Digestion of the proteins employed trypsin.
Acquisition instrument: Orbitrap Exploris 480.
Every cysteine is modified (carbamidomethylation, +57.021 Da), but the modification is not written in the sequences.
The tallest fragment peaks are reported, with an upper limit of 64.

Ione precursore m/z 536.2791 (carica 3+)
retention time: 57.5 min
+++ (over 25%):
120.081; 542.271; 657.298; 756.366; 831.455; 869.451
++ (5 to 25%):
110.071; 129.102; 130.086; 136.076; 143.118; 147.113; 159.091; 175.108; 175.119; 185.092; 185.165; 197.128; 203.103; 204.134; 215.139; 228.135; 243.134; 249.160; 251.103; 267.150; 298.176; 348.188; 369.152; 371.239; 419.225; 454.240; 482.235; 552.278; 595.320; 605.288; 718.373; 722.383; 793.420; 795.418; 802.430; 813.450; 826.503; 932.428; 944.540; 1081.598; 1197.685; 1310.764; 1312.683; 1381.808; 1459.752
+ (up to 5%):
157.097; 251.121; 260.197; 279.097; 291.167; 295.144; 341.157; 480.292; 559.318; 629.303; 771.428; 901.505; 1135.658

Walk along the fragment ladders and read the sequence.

The precursor appears at m/z 536.2791 with charge 3+; its neutral mass is 1605.815 Da.

With water plus a proton (19.018) as the starting point, the y ladder from the C-terminus reads:
y1 147.113: +128.095 = K
y2 204.134: +57.021 = G
y3 291.167: +87.033 = S
y4 348.188: +57.021 = G
y5 419.225: +71.037 = A
y(n) 605.288: +186.063 = a gap, perhaps W, or A + D, or E + G
y(n) 718.373: +113.085 = L/I
y(n) 831.455: +113.082 = L/I
y(n) 944.540: +113.085 = L/I
y(n) 1081.598: +137.058 = H
y(n) 1312.683: +231.085 = a gap, perhaps A + C(+57.02)
y(n) 1459.752: +147.069 = F
Last y ion to whole peptide (MH+): 147.07 = F

Combined: FF<gap 231.085>HLLL<gap 186.063>AGSGK. These steps give only the mass of each gap. L stands for leucine or isoleucine, which have the same mass.

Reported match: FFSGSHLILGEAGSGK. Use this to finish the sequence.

SGS accounts for the 231.085 gap (calc. 231.086).
GE accounts for the 186.063 gap (calc. 186.064).
Peptide mass: 1605.815 Da (calculated).

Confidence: 99%
Fragment annotation: y1 = 147.113; y2 = 204.134; y3 = 291.167; y4 = 348.188; y5 = 419.225; y7 = 605.288; y8 = 718.373; y9 = 831.455; y10 = 944.540; y11 = 1081.598; y14 = 1312.683; y15 = 1459.752; b2 = 295.144; y1-H2O = 129.102; y1-NH3 = 130.086; y9-H2O = 813.450; a2 = 267.150; int(SGSH) = 369.152; immonium H = 110.071; immonium F = 120.081